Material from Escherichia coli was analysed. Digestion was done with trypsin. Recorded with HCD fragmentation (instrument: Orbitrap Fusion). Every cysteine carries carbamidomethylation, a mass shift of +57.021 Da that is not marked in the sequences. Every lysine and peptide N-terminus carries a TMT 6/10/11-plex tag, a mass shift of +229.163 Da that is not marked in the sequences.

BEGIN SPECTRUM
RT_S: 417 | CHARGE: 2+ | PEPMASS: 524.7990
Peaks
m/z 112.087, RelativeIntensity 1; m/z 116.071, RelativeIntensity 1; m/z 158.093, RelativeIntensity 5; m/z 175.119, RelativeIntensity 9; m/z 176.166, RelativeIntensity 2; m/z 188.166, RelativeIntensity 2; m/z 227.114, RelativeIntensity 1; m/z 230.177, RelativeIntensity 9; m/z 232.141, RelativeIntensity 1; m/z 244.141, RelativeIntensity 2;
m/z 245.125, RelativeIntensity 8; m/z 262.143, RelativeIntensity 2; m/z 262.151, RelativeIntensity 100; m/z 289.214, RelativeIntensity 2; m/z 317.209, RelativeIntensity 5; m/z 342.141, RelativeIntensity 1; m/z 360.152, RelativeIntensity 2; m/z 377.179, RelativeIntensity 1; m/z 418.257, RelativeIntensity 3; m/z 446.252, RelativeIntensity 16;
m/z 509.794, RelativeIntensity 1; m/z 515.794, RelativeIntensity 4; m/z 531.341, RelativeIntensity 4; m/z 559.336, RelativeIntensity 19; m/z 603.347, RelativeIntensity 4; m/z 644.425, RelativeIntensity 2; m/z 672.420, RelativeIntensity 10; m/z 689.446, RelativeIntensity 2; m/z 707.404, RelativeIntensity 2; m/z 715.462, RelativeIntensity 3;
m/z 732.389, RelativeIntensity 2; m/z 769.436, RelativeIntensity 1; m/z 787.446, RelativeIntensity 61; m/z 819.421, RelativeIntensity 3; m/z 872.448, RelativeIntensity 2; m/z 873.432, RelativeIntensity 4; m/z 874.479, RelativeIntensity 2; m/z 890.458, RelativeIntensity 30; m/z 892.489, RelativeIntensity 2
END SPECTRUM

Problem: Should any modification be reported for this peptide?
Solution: Modifications to report: none.

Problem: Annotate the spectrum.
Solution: 175.119 = y1; 262.151 = y2; 377.179 = y3; 603.347 = y5; 732.389 = y6; 446.252 = b2; 559.336 = b3; 672.420 = b4; 787.446 = b5; 874.479 = b6; 158.093 = y1-NH3; 244.141 = y2-H2O; 245.125 = y2-NH3; 360.152 = y3-NH3; 769.436 = b5-H2O; 418.257 = a2; 531.341 = a3; 644.425 = a4; 515.794 = p-H2O++; 112.087 = imm(R-NH3)

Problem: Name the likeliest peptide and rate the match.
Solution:
1. SELLDSR, firm

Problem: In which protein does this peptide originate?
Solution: Glutamate decarboxylase alpha (gadA, P58228), residues 11 to 17 (shared; other genes: 1).

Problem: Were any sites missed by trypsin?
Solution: Zero missed sites.

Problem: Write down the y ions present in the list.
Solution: y1, y2, y3, y5 and y6.